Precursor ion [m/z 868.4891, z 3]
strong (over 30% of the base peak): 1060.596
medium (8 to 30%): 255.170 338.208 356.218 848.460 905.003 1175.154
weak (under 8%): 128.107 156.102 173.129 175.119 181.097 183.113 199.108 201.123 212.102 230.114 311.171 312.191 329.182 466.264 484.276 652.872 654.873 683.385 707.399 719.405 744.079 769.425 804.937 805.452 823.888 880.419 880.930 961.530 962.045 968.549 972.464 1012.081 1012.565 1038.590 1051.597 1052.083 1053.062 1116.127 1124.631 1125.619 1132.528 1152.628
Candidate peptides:
1. [Acetyl]-LVTQPTLLSATAGRPSGSTPLGPLAR (99%)
Precursor mass error: +0.5 ppm
Share of listed intensity explained: 84%
Protein match: AT-rich interactive domain-containing protein 3B (ARID3B, Q8IVW6)
Organism: Homo sapiens
Measured neutral mass: 2602.445 Da
Residues the ladder does not order: P5-L7, T11-A12, P15-S16, G17-A25
Marked peaks: 1060.596 y22++ | 255.170 b2 | 848.460 y18++ | 338.208 b3-H2O | 1175.154 y24++ | 905.003 y19++ | 356.218 b3 | 1124.631 y23++ | 230.114 int. TQ | 183.113 int. VT-H2O | 769.425 y16++ | 1052.083 y22-NH3++ | 804.937 y17++ | 1152.628 y12 | 1051.597 y22-H2O++ | 201.123 int. VT | 329.182 int. VTQ | 683.385 y14++ | 466.264 b4-H2O | 311.171 int. VTQ-H2O | 968.549 y10 | 312.191 int. PTL | 173.129 int. VT-CO | 175.119 y1 | 484.276 b4 | 156.102 b1 | 212.102 int. TQ-H2O | 181.097 int. PT-H2O | 654.873 y13++ | 128.107 a1 | 199.108 int. PT

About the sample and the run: This sample is of Homo sapiens origin. The peptides come from proteins digested with trypsin. The method of fragmentation was HCD.